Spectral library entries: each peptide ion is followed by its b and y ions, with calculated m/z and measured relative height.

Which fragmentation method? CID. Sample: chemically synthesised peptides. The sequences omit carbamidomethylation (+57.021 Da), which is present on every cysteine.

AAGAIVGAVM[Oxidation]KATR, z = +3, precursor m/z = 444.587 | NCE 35
595.340: 999 [y12(2+)],
475.299: 500 [y4],
531.310: 270 [y10(2+)],
425.234: 250 [y8(2+)],
384.224: 100 [b5],
271.140: 70 [b4],
483.293: 60 [b6],
143.081: 30 [b2],
566.829: 30 [y11(2+)],
630.858: 30 [y13(2+)],
200.103: 20 [b3],
396.723: 20 [y7(2+)]

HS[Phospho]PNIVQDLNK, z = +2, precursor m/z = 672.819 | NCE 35
1040.573: 999 [y9],
716.394: 490 [y6],
305.065: 460 [b2],
629.244: 420 [b5],
971.398: 350 [b8],
374.240: 340 [y3],
617.325: 300 [y5],
728.313: 280 [b6],
489.267: 270 [y4],
856.371: 180 [b7],
1084.482: 160 [b9],
261.156: 130 [y2],
829.478: 110 [y7],
1198.525: 110 [b10],
1207.572: 110 [y10],
516.160: 90 [b4],
604.290: 90 [y10(2+)],
599.766: 80 [b10(2+)],
472.264: 50 [y8(2+)],
520.790: 40 [y9(2+)],
358.701: 30 [y6(2+)],
428.689: 30 [b7(2+)],
943.521: 30 [y8],
364.660: 20 [b6(2+)],
486.203: 20 [b8(2+)],
542.745: 20 [b9(2+)]

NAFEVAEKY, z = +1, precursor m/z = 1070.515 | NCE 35
761.346: 999 [b7],
632.304: 612 [b6],
561.267: 549 [b5],
510.256: 524 [y4],
462.198: 487 [b4],
609.324: 487 [y5],
885.435: 312 [y7],
889.441: 312 [b8],
738.367: 237 [y6],
333.156: 175 [b3],
956.472: 112 [y8],
439.219: 100 [y3],
310.176: 50 [y2]

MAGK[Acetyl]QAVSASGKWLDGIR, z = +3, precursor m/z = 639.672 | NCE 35
857.965: 999 [y16(2+)],
744.402: 450 [y14(2+)],
893.484: 360 [y17(2+)],
595.320: 190 [y11(2+)],
680.373: 170 [y13(2+)],
345.224: 110 [y3],
829.455: 90 [y15(2+)],
786.896: 80 [b15(2+)],
573.336: 60 [y5],
759.415: 60 [y6],
430.212: 50 [b4],
203.085: 30 [b2],
460.251: 30 [y4],
558.270: 30 [b5],
629.308: 30 [b6],
728.376: 30 [b7],
729.382: 30 [b14(2+)],
260.106: 20 [b3],
472.769: 20 [y8(2+)],
516.285: 20 [y9(2+)],
551.804: 20 [y10(2+)],
644.854: 20 [y12(2+)],
886.445: 20 [b9],
408.208: 10 [b8(2+)],
815.406: 10 [b8],
887.510: 10 [y7],
944.531: 10 [y8],
1031.563: 10 [y9]

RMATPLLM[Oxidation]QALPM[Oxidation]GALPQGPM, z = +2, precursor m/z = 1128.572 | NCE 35
1242.670: 999 [b11],
1014.475: 829 [y10],
1727.901: 749 [b16],
529.244: 480 [y5],
1005.520: 100 [b19(2+)],
1614.816: 100 [b15],
642.328: 90 [y6],
977.010: 80 [b18(2+)],
783.455: 70 [b7],
930.490: 60 [b8],
1058.549: 60 [b9],
1796.911: 60 [y17],
864.454: 50 [b16(2+)],
460.234: 40 [b4],
1473.690: 40 [y14],
1486.758: 40 [b13],
670.370: 30 [b6],
1326.654: 30 [y13],
770.387: 20 [y8],
807.912: 20 [b15(2+)],
912.980: 20 [b17(2+)],
1198.596: 20 [y12],
1054.047: 10 [b20(2+)],
1543.779: 10 [b14],
1586.774: 10 [y15],
1699.858: 10 [y16],
1897.958: 10 [y18]

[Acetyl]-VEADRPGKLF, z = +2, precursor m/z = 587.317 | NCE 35
504.777: 999 [b9(2+)],
516.777: 779 [y9(2+)],
895.463: 739 [b8],
613.294: 390 [b5],
452.256: 360 [y8(2+)],
717.441: 280 [y6],
359.224: 260 [y6(2+)],
279.170: 250 [y2],
561.340: 250 [y5],
832.468: 250 [y7],
903.505: 250 [y8],
271.129: 180 [b2],
1032.547: 160 [y9],
416.737: 110 [y7(2+)],
448.235: 60 [b8(2+)],
767.368: 60 [b7],
342.166: 50 [b3],
407.265: 30 [y3],
457.193: 30 [b4],
1008.547: 30 [b9],
355.677: 20 [b6(2+)],
710.347: 20 [b6],
464.287: 10 [y4]

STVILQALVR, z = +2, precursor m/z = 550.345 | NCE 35
458.309: 999 [y4],
274.187: 729 [y2],
401.239: 719 [b4],
699.451: 699 [y6],
586.367: 659 [y5],
514.324: 559 [b5],
288.155: 549 [b3],
456.305: 529 [y8(2+)],
812.535: 460 [y7],
175.119: 320 [y1],
826.503: 310 [b8],
387.271: 290 [y3],
506.829: 270 [y9(2+)],
911.604: 240 [y8],
642.382: 230 [b6],
925.572: 210 [b9],
713.419: 150 [b7],
406.771: 110 [y7(2+)],
189.087: 90 [b2],
293.687: 20 [y5(2+)],
350.229: 20 [y6(2+)]

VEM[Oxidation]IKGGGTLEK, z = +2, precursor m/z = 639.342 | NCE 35
661.352: 999 [y7],
525.287: 956 [y10(2+)],
789.446: 521 [y8],
376.154: 304 [b3],
902.531: 304 [y9],
589.808: 261 [y11(2+)],
489.238: 174 [b4],
1131.571: 174 [b11],
604.330: 130 [y6],
547.309: 87 [y5],
617.333: 87 [b5],
1002.529: 87 [b10],
1049.566: 87 [y10],
229.118: 43 [b2],
276.155: 43 [y2],
490.287: 43 [y4]

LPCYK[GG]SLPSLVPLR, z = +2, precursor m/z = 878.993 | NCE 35
781.493: 999 [y7],
822.451: 559 [y13(2+)],
385.256: 440 [y3],
981.609: 420 [y9],
976.492: 400 [b7],
1372.729: 370 [b11],
776.376: 190 [b5],
773.924: 170 [y12(2+)],
894.577: 160 [y8],
1223.747: 130 [y10],
484.324: 110 [y4],
1386.810: 110 [y11],
863.408: 90 [b6],
1273.661: 70 [b10],
684.440: 50 [y6],
1546.841: 50 [y12],
371.175: 40 [b3],
534.238: 30 [b4],
597.408: 30 [y5],
693.909: 30 [y11(2+)],
1073.545: 20 [b8],
1160.577: 20 [b9],
1582.866: 20 [b13],
612.377: 10 [y10(2+)],
735.395: 10 [b12(2+)]

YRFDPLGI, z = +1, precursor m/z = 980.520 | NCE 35
582.267: 999 [b4],
849.425: 50 [b7],
320.172: 30 [b2],
399.260: 20 [y4],
467.240: 20 [b3]